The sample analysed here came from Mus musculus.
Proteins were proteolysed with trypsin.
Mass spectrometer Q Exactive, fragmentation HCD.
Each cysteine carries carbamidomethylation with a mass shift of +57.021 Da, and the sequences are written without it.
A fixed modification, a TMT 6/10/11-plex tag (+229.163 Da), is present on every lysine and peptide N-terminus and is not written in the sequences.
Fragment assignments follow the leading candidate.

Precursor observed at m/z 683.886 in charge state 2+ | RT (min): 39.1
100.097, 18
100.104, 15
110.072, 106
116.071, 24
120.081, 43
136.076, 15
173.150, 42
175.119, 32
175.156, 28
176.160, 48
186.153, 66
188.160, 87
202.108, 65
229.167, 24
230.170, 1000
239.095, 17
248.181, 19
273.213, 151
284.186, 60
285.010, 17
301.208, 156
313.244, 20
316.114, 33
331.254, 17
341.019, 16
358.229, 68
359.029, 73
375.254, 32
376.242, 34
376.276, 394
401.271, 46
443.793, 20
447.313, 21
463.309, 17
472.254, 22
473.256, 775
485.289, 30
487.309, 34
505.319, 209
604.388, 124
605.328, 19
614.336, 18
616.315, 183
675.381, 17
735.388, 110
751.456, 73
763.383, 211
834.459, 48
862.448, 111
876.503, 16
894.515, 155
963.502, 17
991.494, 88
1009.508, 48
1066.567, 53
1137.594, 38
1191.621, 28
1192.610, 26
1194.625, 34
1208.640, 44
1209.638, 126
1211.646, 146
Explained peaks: 376.276 [y1 +K] | 505.319 [y2 +E] | 604.388 [y3 +V] | 751.456 [y4 +F] | 894.515 [y5 +E[Methyl]] | 1066.567 [y7 +GD] | 301.208 [b1 +A] | 358.229 [b2 +G] | 473.256 [b3 +D] | 616.315 [b4 +E[Methyl]] | 763.383 [b5 +F] | 862.448 [b6 +V] | 991.494 [b7 +E] | 487.309 [y2-H2O] | 876.503 [y5-H2O] | 273.213 [a1] | 735.388 [a5] | 834.459 [a6] | 963.502 [a7] | 316.114 [int(GDE[Methyl])] | 120.081 [Imm-F] | 230.170 [whole tag]
Rank 1: AGDE[Methyl]FVEK
Estimated confidence: 90%
Calculated mass: 1365.7546 Da
Bond coverage: 7 of 7
From protein: Hydroxyacyl-coenzyme A dehydrogenase, mitochondrial (Hadh, Q61425)
Protein positions: 88-95
Species: Mus musculus
Neutral mass: 1365.757 Da
Order taken from the database: none